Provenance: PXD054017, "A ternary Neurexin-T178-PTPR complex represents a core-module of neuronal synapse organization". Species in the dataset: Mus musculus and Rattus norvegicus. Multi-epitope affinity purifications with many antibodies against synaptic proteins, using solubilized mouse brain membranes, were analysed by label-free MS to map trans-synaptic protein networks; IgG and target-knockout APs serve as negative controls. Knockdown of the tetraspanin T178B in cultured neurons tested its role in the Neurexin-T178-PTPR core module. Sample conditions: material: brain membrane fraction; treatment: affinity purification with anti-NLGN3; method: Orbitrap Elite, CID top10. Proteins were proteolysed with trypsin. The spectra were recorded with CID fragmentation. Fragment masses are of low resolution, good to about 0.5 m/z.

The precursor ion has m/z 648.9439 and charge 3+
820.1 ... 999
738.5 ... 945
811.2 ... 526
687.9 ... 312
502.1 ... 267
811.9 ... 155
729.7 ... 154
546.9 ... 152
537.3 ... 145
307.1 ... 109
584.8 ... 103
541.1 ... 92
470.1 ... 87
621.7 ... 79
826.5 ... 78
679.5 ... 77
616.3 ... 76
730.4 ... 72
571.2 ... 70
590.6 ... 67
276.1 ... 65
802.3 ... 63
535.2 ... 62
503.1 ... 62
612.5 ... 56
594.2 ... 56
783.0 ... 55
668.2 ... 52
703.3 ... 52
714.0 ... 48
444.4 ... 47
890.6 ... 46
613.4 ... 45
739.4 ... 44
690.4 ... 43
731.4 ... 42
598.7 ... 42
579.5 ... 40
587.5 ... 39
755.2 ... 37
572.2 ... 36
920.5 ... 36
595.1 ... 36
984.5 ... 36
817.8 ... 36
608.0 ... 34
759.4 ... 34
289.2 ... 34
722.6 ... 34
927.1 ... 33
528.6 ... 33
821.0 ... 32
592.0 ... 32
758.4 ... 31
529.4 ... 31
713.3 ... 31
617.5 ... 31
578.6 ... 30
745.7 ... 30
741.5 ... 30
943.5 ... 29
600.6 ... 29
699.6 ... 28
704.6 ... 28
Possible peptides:
  [Formyl]-FMYTDWADRDNPETR - 85%
Theoretical neutral mass: 1943.8108 Da | Share of listed intensity explained: 56% | Backbone bonds with an ion: 6 of 14 | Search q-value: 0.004 | Neutral mass: 1943.810 Da | Order taken from the database: F1-M2, D5-W6, A7-D10, N11-E13, T14-R15
Peaks accounted for: y2 276.1; b2 307.1; b3 470.1; y8²⁺ or y4 502.1; y9²⁺ 537.3; y13-H2O³⁺ 541.1; y13³⁺ 546.9; b4 571.2; y5 616.3; y5 13C 617.5; b5-H2O 668.2; y11²⁺ 687.9; y12-NH3²⁺ or y12-H2O²⁺ 729.7; y12²⁺ 738.5; y13²⁺ 820.1